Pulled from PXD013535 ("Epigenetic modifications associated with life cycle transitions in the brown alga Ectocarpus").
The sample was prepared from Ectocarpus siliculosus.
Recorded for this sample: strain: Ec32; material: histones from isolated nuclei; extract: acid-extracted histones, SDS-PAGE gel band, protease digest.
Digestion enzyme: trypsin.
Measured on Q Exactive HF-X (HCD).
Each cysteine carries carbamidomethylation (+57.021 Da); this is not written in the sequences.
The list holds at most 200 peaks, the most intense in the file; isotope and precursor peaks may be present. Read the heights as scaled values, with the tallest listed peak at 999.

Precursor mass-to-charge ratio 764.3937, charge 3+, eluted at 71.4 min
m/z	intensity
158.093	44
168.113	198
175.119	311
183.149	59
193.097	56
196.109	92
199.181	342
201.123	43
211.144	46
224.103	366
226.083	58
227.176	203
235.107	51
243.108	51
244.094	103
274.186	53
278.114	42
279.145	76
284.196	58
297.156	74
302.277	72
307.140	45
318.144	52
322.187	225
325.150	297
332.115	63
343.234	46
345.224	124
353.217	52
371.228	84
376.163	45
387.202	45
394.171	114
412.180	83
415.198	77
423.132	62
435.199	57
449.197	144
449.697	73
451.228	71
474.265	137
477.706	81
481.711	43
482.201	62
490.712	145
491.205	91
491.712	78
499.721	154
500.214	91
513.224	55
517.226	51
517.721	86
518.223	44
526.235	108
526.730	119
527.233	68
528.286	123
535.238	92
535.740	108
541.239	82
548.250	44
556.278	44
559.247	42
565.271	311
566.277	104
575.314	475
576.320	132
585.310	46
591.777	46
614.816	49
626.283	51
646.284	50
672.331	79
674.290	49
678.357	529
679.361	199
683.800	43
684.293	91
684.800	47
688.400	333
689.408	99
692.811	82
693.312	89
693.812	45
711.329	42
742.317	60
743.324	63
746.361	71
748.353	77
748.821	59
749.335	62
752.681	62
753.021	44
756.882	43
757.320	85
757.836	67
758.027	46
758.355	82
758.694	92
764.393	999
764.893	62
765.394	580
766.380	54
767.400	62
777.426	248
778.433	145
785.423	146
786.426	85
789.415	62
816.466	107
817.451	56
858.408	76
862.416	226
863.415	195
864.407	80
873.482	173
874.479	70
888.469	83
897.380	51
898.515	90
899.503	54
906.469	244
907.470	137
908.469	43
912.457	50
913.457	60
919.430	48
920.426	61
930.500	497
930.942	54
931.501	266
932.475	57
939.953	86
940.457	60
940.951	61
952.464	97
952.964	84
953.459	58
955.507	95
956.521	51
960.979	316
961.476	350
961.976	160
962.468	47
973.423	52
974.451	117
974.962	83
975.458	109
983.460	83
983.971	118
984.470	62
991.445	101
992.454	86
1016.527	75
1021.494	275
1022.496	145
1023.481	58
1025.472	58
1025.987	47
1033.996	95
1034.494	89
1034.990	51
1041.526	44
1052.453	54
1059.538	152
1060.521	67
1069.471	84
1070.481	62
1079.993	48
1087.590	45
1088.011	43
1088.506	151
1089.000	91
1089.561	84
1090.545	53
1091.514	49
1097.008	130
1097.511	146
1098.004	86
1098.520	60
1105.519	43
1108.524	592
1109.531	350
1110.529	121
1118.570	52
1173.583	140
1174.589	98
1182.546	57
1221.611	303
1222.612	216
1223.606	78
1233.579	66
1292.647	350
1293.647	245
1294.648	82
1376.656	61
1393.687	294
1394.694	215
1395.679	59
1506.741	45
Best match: LIGSPPGYIGYNEGGQLTEAVR
Confidence: almost certain
Theoretical neutral mass: 2290.1594 Da; Precursor mass error: -0.0 ppm; Explained intensity: 34%; Backbone bonds with an ion: 19 of 21; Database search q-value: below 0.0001; From protein: ATP-dependent Clp protease ATP-binding subunit clpA homolog (clpC, D1J7B8); Protein positions: 615-636; Order not shown by the fragments: P6-Y8
Labelled peaks: parent³⁺ (764.393), y9 (930.500), y5 (575.314), y18²⁺ M+1 (961.476), a2 (199.181), y6 (688.400), y18²⁺ (960.979), y1 (175.119), y13 (1393.687), y9 M+1 (931.501), y13 M+1 (1394.694), b2 (227.176), y8 (873.482), y18²⁺ M+2 (961.976), y10 (1059.538), b8 (785.423), y11 (1173.583), y4 (474.265), y5 M+1 (576.320), y3 (345.224), int. PPGYI (528.286), y7 (816.466), int. EGG (244.094), y6 M+1 (689.408), y11 M+1 (1174.589), y18-NH3²⁺ (952.464), b10 (955.507), b9 (898.515), b8 M+1 (786.426), y18-NH3²⁺ M+1 (952.964), b4 (371.228), y21²⁺ (1089.561), int. PPGY (415.198), y8 M+1 (874.479), b8-H2O (767.400), y13-NH3 (1376.656), y9-NH3 (913.457), y18-NH3²⁺ M+2 (953.459), b3 (284.196), int. EGG-H2O (226.083), y2 (274.186), b11 (1118.570), int. PGY (318.144), b4-H2O (353.217), int. GGQ (243.108), y17²⁺ (912.457), a4 (343.234), y14 (1506.741), y1-NH3 (158.093), y10-H2O (1041.526)